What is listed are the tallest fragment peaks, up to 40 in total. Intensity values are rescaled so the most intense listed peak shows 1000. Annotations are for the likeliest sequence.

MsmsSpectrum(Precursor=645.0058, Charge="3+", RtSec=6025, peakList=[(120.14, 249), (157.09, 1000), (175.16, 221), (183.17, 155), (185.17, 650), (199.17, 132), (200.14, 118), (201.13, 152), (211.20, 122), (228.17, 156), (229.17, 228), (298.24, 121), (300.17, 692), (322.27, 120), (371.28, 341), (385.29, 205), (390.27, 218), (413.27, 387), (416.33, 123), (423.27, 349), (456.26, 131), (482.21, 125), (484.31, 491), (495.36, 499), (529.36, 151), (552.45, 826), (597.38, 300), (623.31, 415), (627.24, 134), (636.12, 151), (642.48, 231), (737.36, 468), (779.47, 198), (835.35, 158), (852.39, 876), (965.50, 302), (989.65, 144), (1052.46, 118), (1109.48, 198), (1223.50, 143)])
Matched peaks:
y1: 175.16
y2: 322.27
y3: 423.27
y4: 552.45
y5: 623.31
y6: 737.36
y7: 852.39
y8: 965.50
y9: 1052.46
y10: 1109.48
y11: 1223.50
b2: 185.17
b3: 298.24
b4: 413.27
b5: 484.31
b6: 597.38
y7-NH3: 835.35
a4: 385.29
a5: 456.26
y1-H2O or a2: 157.09
immonium F: 120.14
Sequences that fit:
1. AIIDAILNGSLDNAETFR (confidence 0.99)
Mods: none
Calculated monoisotopic mass: 1931.9953 Da
Intensity explained: 66%
Backbone bonds with an ion: 16 of 17
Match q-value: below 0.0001
Precursor neutral mass: 1931.996 Da
Order taken from the database: A1-I2

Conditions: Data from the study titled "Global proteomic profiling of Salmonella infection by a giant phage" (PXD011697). The sample material stems from Salmonella phage SPN3US. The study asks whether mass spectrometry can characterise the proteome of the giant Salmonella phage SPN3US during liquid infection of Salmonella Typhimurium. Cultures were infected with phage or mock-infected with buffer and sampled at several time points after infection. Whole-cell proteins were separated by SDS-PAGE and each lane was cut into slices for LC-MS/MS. Sample details: material: cells; medium: M9CA medium with glucose. Enzyme used for proteolysis: trypsin. Source instrument: Orbitrap Fusion Lumos. Expect fragment mass errors of up to 0.5 m/z.